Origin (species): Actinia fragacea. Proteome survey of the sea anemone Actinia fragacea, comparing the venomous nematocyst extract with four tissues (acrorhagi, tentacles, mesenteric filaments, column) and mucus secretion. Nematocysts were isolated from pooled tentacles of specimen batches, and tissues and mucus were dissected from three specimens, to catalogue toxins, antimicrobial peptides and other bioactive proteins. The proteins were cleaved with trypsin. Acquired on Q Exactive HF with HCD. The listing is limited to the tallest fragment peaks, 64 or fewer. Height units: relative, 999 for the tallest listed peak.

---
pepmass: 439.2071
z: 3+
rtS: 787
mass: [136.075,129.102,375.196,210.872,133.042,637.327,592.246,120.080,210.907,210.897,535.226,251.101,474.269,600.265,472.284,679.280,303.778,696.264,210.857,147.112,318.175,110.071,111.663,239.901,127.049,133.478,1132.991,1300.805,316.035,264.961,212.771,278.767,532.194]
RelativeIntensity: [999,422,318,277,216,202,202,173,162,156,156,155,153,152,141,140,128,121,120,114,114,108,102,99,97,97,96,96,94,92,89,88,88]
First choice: KPFTYSGC[Carbamidomethyl]GGNK [99%]
Formula: C57H86N16O18S
Precursor mass error: -2.4 ppm
Bond coverage: 7 of 11
What each peak is:
| m/z | ion |
|---|---|
| 147.11 | y1 |
| 318.18 | y3 |
| 375.20 | y4 |
| 535.23 | y5 |
| 592.25 | y6 |
| 679.28 | y7 |
| 474.27 | b4 |
| 637.33 | b5 |
| 129.10 | y1-H2O |
| 251.10 | int(YS) |
| 120.08 | Imm-F |
| 133.04 | Imm-C(cam) |
| 136.08 | Imm-Y |